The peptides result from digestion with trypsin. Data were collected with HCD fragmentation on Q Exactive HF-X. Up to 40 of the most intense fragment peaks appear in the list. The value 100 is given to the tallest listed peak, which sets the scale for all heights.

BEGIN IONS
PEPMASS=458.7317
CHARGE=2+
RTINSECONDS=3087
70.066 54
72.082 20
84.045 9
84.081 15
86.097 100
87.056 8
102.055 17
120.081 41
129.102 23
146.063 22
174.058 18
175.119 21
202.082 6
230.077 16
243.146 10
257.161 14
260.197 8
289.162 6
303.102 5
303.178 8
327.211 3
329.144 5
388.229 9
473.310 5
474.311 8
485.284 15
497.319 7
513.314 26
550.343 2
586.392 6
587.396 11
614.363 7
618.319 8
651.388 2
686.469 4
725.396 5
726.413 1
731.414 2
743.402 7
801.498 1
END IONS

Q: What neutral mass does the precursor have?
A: 915.449 Da, obtained as 2 × (m/z − 1.00728).

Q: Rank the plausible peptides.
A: [Acetyl]-METPIQR (secure)

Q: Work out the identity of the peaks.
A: 86.097 Imm-L/I; 70.066 Imm-P; 513.314 y4; 146.063 a1; 175.119 y1; 174.058 b1; 102.055 Imm-E; 257.161 y4++; 84.045 Imm-E-H2O; 303.178 y2; 614.363 y5; 743.402 y6; 303.102 b2; 725.396 y6-H2O